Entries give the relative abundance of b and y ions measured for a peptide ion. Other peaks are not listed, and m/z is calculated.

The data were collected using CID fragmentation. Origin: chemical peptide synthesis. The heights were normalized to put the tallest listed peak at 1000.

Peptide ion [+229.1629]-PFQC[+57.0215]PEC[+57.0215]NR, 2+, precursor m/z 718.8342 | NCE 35
289.162; 50 <y2> | 327.223; 30 <b1> | 338.148; 10 <y5^2+> | 418.163; 20 <y6^2+> | 449.193; 510 <y3>
474.291; 300 <b2> | 482.192; 10 <y7^2+> | 555.726; 40 <y8^2+> | 578.235; 70 <y4> | 602.350; 760 <b3>
675.288; 920 <y5> | 762.381; 1000 <b4> | 835.319; 470 <y6> | 859.433; 40 <b5> | 963.377; 300 <y7>
988.476; 840 <b6> | 1110.446; 240 <y8> | 1148.507; 150 <b7> | 1262.550; 330 <b8>

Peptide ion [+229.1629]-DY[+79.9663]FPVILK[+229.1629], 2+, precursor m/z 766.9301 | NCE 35
345.197; 240 <b1> | 376.276; 560 <y1> | 473.320; 10 <y6^2+> | 489.360; 770 <y2> | 588.227; 250 <b2>
602.444; 1000 <y3> | 701.512; 60 <y4> | 735.295; 780 <b3> | 798.565; 970 <y5> | 832.348; 90 <b4>
931.416; 930 <b5> | 945.633; 240 <y6> | 1044.500; 700 <b6> | 1157.584; 500 <b7> | 1188.663; 160 <y7>

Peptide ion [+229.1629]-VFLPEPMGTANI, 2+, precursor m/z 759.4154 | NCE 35
246.145; 56 <y2> | 317.182; 42 <y3> | 329.239; 70 <b1> | 418.230; 14 <y4> | 475.251; 70 <y5>
476.307; 169 <b2> | 589.391; 578 <b3> | 686.444; 113 <b4> | 703.344; 901 <y7> | 815.486; 1000 <b5>
912.539; 85 <b6> | 929.440; 338 <y9> | 1042.524; 127 <y10> | 1043.580; 324 <b7> | 1100.601; 99 <b8>
1189.592; 28 <y11> | 1201.649; 155 <b9> | 1272.686; 296 <b10>

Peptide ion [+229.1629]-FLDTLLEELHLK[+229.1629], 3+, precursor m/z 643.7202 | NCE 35
313.713; 230 <y3^2+> | 370.255; 120 <y4^2+> | 376.276; 510 <y1> | 377.239; 110 <b1> | 434.776; 100 <y5^2+>
489.360; 610 <y2> | 490.323; 180 <b2> | 499.298; 60 <y6^2+> | 555.840; 10 <y7^2+> | 605.350; 140 <b3>
612.382; 150 <y8^2+> | 626.419; 1000 <y3> | 662.906; 140 <y9^2+> | 706.397; 120 <b4> | 720.419; 20 <y10^2+>
720.900; 530 <b10^2+> | 739.503; 120 <y4> | 776.961; 20 <y11^2+> | 777.442; 250 <b11^2+> | 819.481; 240 <b5>
868.545; 50 <y5> | 932.565; 150 <b6> | 997.588; 30 <y6> | 1061.608; 90 <b7> | 1190.651; 160 <b8>
1303.735; 140 <b9>

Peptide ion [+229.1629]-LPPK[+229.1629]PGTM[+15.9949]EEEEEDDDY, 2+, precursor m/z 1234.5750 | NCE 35
343.254; 20 <b1> | 440.307; 10 <b2> | 648.891; 10 <b8^2+> | 713.412; 20 <b9^2+> | 777.934; 40 <b10^2+>
785.247; 10 <y6> | 842.455; 70 <b11^2+> | 894.618; 340 <b4> | 906.976; 100 <b12^2+> | 914.290; 10 <y7>
966.399; 20 <y14^2+> | 971.498; 100 <b13^2+> | 991.670; 10 <b5> | 1014.925; 20 <y15^2+> | 1029.011; 340 <b14^2+>
1043.332; 20 <y8> | 1048.692; 40 <b6> | 1063.452; 1000 <y16^2+> | 1086.525; 390 <b15^2+> | 1144.038; 710 <b16^2+>
1149.740; 30 <b7> | 1172.375; 20 <y9> | 1296.775; 20 <b8> | 1425.818; 20 <b9> | 1554.860; 20 <b10>
1574.532; 240 <y13> | 1931.790; 20 <y14>

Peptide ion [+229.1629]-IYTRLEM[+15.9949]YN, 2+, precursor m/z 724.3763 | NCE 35
343.254; 143 <b1> | 503.300; 286 <b6^2+> | 658.350; 714 <b8^2+> | 685.286; 1000 <y5> | 1105.498; 143 <y8>

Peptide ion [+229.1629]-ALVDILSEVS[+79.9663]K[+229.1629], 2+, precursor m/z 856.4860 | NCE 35
301.207; 80 <b1> | 376.276; 600 <y1> | 414.291; 160 <b2> | 513.360; 280 <b3> | 543.274; 160 <y2>
600.310; 40 <y8^2+> | 628.387; 1000 <b4> | 642.343; 80 <y3> | 649.844; 120 <y9^2+> | 706.386; 120 <y10^2+>
741.471; 640 <b5> | 771.385; 320 <y4> | 941.587; 200 <b7> | 971.501; 120 <y6> | 1070.630; 240 <b8>
1084.585; 280 <y7> | 1169.698; 200 <b9> | 1199.612; 120 <y8> | 1298.681; 40 <y9> | 1336.696; 160 <b10>
1411.765; 80 <y10>

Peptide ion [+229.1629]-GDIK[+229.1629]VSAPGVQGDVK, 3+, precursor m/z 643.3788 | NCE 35
246.181; 70 <y2> | 400.219; 10 <y8^2+> | 402.219; 80 <b2> | 418.230; 20 <y4> | 436.784; 30 <b4^2+>
486.318; 30 <b5^2+> | 515.303; 20 <b3> | 529.834; 60 <b6^2+> | 546.288; 20 <y5> | 565.353; 250 <b7^2+>
613.879; 30 <b8^2+> | 691.924; 170 <b10^2+> | 707.417; 10 <y12^2+> | 755.953; 140 <b11^2+> | 763.959; 130 <y13^2+>
784.464; 30 <b12^2+> | 799.431; 50 <y8> | 841.978; 1000 <b13^2+> | 870.468; 10 <y9> | 872.561; 10 <b4>
891.512; 140 <b14^2+> | 957.500; 20 <y10> | 971.629; 10 <b5> | 1058.661; 10 <b6> | 1129.698; 40 <b7>

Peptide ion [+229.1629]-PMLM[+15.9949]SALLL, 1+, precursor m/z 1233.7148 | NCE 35
458.263; 40 <b2> | 571.348; 80 <b3> | 718.383; 70 <b4> | 805.415; 70 <b5> | 876.452; 220 <b6>
989.536; 650 <b7> | 1102.620; 1000 <b8>